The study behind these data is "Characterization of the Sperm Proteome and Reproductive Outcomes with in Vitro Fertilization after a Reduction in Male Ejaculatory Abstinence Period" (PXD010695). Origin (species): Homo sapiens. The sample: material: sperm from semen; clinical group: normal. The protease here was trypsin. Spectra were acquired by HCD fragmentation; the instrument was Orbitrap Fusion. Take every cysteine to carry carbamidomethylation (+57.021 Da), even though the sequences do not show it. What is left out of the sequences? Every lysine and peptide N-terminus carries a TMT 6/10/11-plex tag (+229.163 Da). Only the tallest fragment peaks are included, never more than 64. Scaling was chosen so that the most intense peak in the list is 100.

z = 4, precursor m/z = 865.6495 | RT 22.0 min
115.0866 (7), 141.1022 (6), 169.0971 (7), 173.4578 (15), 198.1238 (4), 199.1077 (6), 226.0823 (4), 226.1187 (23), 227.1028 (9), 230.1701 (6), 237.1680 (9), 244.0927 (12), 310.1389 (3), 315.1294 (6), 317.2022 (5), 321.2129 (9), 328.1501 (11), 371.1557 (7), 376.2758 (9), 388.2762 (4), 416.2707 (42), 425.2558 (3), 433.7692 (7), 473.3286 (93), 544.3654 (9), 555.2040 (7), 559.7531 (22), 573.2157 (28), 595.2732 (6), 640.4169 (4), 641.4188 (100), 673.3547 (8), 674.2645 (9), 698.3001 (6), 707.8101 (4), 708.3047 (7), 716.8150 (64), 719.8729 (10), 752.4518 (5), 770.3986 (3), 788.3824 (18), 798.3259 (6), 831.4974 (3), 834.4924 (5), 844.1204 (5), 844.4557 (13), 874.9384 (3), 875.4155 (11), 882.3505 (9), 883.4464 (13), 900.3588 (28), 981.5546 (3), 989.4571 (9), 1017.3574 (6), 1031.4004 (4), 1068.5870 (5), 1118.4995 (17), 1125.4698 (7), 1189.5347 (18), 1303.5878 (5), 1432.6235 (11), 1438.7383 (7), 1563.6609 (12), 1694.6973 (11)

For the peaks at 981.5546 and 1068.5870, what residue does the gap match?
Difference 87.0324, in line with serine (S) (residue mass 87.0320).

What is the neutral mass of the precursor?
3458.569 Da, where the mass equals 4 times (m/z − 1.00728).

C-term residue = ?
K (lysine).

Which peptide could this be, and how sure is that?
SVPCDSNEANEMMPETPTGDSDPQPAPK, probability 99%

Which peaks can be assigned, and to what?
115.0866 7 none
141.1022 6 internal-PA-CO
169.0971 7 internal-PA
173.4578 15 none
198.1238 4 internal-PQ-CO
199.1077 6 internal-TP
226.0823 4 internal-NE-H2O
226.1187 23 internal-PQ
227.1028 9 internal-PE
230.1701 6 tag ion
237.1680 9 y2++
244.0927 12 internal-NE
310.1389 3 internal-PET-H2O
315.1294 6 internal-NEA
317.2022 5 b1
321.2129 9 y4++
328.1501 11 internal-PET
371.1557 7 internal-PTGD
376.2758 9 y1
388.2762 4 a2
416.2707 42 b2
425.2558 3 y6-NH3++
433.7692 7 y6++
473.3286 93 y2
544.3654 9 y3
555.2040 7 none
559.7531 22 none
573.2157 28 internal-PTGDSD
595.2732 6 none
640.4169 4 none
641.4188 100 y4
673.3547 8 b4
674.2645 9 none
698.3001 6 none
707.8101 4 none
708.3047 7 none
716.8150 64 none
719.8729 10 y12++
752.4518 5 y5-NH3
770.3986 3 y13++
788.3824 18 b5
798.3259 6 none
831.4974 3 none
834.4924 5 none
844.1204 5 none
844.4557 13 none
874.9384 3 y15-NH3++
875.4155 11 b6
882.3505 9 none
883.4464 13 y15++
900.3588 28 none
981.5546 3 y7
989.4571 9 b7
1017.3574 6 none
1031.4004 4 none
1068.5870 5 y8
1118.4995 17 b8
1125.4698 7 none
1189.5347 18 b9
1303.5878 5 b10
1432.6235 11 b11
1438.7383 7 y12
1563.6609 12 b12
1694.6973 11 b13

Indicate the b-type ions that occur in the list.
b1, b2, b4, b5, b6, b7, b8, b9, b10, b11, b12 and b13.